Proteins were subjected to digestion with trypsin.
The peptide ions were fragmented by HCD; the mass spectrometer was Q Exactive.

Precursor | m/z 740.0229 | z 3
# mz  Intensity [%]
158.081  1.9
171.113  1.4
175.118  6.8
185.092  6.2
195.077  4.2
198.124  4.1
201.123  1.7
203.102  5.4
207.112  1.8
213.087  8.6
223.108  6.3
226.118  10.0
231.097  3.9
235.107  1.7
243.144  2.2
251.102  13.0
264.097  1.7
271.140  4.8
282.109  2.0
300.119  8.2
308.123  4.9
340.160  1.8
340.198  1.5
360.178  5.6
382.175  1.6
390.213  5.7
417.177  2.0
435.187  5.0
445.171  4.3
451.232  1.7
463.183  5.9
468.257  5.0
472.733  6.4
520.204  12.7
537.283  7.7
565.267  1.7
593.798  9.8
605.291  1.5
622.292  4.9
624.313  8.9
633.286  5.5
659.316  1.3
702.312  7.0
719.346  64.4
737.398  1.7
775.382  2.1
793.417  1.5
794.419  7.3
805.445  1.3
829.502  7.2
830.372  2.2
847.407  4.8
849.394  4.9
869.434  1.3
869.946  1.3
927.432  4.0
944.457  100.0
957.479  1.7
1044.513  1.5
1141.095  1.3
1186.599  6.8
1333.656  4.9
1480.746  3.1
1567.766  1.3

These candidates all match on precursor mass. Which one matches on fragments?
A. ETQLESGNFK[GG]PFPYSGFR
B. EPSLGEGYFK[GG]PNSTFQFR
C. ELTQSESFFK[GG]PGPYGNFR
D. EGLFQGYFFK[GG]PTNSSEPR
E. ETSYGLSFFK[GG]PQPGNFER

ETSYGLSFFK[GG]PQPGNFER, choice E. How many b and y ions does each candidate match? 2 for A, 1 for B, 1 for C, 1 for D and 17 for E.

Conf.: very strong, 99%
Explained peaks:
ion	m/z
int(GL)	171.113
y1	175.118
int(LS)	201.123
a2	203.102
int(SF-28)	207.112
b2-18	213.087
int(SY-28)	223.108
y3^2	226.118
b2	231.097
int(SF)	235.107
int(SY)	251.102
b3-18	300.119
int(SYG)	308.123
int(K[GG]P)	340.198
y6^2	360.178
int(SFF)	382.175
int(FK[GG])	390.213
y3	451.232
b4-18	463.183
int(K[GG]PQ)	468.257
y8^2	472.733
b5-18	520.204
int(FFK[GG])	537.283
y4	565.267
y9^2	593.798
y5	622.292
int(SFFK[GG])	624.313
b6-18	633.286
y6-17	702.312
y6	719.346
y12-18^2	775.382
y7-17	830.372
y7	847.407
y14^2	869.434
y8-17	927.432
y8	944.457
y9	1186.599
y10	1333.656
y11	1480.746
y12	1567.766